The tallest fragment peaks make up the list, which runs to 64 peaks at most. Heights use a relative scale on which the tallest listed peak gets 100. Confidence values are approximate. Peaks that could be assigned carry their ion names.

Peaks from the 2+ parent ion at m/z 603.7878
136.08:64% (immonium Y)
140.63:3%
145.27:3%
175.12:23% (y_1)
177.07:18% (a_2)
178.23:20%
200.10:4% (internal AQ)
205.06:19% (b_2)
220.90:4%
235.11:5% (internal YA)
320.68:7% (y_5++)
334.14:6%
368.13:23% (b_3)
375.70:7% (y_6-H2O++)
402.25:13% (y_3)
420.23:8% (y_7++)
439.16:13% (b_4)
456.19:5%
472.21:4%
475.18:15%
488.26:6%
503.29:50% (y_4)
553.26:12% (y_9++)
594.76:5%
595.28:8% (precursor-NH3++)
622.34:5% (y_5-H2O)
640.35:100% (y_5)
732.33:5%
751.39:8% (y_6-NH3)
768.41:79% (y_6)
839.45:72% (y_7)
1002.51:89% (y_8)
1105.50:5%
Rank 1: TCYAQHTQVR
Probability: 0.99
Runners-up: none
Modifications: none; Formula: C50H79N17O16S; Calculated monoisotopic mass: 1205.5611 Da; Mass error: -0.1 ppm; Matched intensity: 88%; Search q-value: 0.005; From protein: Small ribosomal subunit protein eS1 (Q95V35); Residues: 156-165; Taxon: Spodoptera frugiperda; Measured neutral mass: 1205.561 Da

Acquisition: The study's record names Spodoptera frugiperda and Trichoplusia ni. The sample: strain: High Five; material: cells; extract: tryptic peptides, high pH reversed-phase prefractionated; method: MaxQuant Andromeda peak list, HCD FTMS. Proteins were digested with trypsin. Peaks come from MaxQuant's processed lists, in which most multiply charged fragments are given as 1+.